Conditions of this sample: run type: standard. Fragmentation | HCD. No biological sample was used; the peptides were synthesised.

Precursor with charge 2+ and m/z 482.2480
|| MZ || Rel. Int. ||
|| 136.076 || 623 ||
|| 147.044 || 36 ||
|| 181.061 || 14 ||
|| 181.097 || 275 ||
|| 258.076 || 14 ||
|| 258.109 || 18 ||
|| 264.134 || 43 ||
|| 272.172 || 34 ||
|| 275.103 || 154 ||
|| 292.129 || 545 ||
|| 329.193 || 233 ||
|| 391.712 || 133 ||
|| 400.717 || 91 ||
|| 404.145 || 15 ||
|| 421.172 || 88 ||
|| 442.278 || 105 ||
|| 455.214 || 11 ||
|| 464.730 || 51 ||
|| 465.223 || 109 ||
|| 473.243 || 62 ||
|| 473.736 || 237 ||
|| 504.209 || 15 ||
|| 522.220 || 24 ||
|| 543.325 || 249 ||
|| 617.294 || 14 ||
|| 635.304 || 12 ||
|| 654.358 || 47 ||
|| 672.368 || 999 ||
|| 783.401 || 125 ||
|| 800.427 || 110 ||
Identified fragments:
272.172,y(2)
329.193,y(3)
442.278,y(4)
543.325,y(5)
672.368,y(6)
800.427,y(7)
400.717,y(7)++
292.129,b(2)
421.172,b(3)
522.220,b(4)
635.304,b(5)
654.358,y(6)-H2O
783.401,y(7)-NH3
391.712,y(7)-H2O++
275.103,b(2)-NH3
404.145,b(3)-NH3
504.209,b(4)-H2O
617.294,b(5)-H2O
264.134,a(2)
473.243,precursor-H2O++
473.736,precursor-NH3++
258.109,int. QE
136.076,immonium Y
Peptide matches:
1. YQETLGPR (99%)
Molecular formula: C42H66N12O14
Precursor mass error: -0.7 ppm
Matched intensity: 89%
Cleavages seen: 6 of 7